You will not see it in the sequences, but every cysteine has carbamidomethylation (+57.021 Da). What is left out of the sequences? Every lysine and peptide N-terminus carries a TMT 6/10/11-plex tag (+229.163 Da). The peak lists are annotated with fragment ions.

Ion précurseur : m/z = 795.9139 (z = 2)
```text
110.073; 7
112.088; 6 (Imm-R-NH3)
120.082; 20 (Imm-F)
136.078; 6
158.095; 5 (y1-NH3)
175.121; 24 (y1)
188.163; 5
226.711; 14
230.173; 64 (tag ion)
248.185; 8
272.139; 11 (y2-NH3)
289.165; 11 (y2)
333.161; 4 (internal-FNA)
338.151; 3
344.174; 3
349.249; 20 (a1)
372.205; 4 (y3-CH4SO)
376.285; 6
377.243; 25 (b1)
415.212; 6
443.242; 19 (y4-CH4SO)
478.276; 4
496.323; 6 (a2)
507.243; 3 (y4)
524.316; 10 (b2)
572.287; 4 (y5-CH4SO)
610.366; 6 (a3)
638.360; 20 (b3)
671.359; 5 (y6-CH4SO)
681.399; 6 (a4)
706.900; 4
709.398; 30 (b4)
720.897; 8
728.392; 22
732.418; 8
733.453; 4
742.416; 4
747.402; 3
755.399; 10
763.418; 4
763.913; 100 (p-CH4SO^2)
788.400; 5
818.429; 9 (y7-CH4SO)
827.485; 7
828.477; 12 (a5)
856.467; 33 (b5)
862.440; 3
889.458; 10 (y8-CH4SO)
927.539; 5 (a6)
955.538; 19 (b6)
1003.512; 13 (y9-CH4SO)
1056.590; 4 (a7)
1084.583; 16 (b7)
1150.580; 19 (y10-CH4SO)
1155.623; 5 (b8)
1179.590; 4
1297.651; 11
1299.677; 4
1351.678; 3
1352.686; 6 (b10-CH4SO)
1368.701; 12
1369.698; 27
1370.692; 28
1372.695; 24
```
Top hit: FFNAFVEAM[Oxidation]NR
Estimated confidence: near certain
Mods: oxidation on M9 | Chemical formula: C70[13C]4H108N17[15N]O19S | Theoretical neutral mass: 1589.7863 Da | Precursor mass error: +16.9 ppm

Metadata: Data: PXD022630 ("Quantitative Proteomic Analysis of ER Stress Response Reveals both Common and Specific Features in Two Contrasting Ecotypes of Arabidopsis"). The sample material stems from Arabidopsis thaliana. Sample conditions: material: whole seedlings. The peptides come from proteins digested with trypsin. Which instrument and fragmentation? Q Exactive and HCD.